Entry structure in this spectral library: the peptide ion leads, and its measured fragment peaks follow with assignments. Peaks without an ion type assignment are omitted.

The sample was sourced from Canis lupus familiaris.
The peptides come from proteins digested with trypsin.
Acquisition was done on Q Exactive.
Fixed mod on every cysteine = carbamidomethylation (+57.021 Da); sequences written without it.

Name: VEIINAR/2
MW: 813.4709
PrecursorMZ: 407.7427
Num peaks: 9
175.119 233 y1
201.123 611 a2
229.118 449 b2
343.173 67 y3-NH3
360.200 183 y3
473.282 290 y4
569.342 75 y5-NH3
586.367 999 y5
715.405 335 y6
Confidence in the match: confident, 99%